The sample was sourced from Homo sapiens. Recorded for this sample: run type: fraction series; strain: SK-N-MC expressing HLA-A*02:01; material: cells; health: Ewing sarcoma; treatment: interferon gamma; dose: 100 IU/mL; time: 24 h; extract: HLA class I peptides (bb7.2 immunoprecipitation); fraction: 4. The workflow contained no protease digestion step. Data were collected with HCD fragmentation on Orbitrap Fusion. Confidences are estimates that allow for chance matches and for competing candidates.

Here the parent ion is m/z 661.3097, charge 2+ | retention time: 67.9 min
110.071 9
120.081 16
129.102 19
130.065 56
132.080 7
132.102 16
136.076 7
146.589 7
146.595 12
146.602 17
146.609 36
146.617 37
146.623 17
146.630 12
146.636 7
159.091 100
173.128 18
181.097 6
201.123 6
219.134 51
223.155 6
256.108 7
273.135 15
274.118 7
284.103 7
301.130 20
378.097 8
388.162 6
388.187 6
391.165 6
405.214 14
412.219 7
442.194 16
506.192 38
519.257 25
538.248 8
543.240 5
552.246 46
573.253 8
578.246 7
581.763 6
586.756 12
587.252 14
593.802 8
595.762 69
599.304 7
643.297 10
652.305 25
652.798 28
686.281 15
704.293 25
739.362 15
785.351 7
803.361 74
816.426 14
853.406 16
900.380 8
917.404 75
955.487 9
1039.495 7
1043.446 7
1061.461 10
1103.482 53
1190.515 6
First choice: KM[Oxidation]DDPTVNWSI (99%)
Modified residues: oxidation on M2
Elemental formula: C57H88N14O20S
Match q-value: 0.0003
Protein match: Eukaryotic peptide chain release factor GTP-binding subunit ERF3B (GSPT2, Q8IYD1)
Protein positions: 350-360
Species: Homo sapiens
Order taken from the database: K1-D3, P5-T6
Marked peaks:
159.091 Imm-W
917.404 b8
803.361 b7
595.762 b10++
1103.482 b9
219.134 y2
552.246 b9++
506.192 b4
652.798 parent-NH3++
519.257 y4
704.293 b6
652.305 parent-H2O++
301.130 int NW
132.102 y1
442.194 b4-CH4SO
853.406 b8-CH4SO
273.135 int NW-CO
739.362 b7-CH4SO
686.281 b6-H2O
816.426 y7
405.214 y3
587.252 b10-NH3++
586.756 b10-H2O++
900.380 b8-NH3
378.097 int M[Oxidation]DD
785.351 b7-H2O
256.108 int WS-H2O
412.219 int PTVN
274.118 int WS
391.165 b3
1190.515 b10
201.123 y2-H2O
388.162 int NWS
543.240 b9-H2O++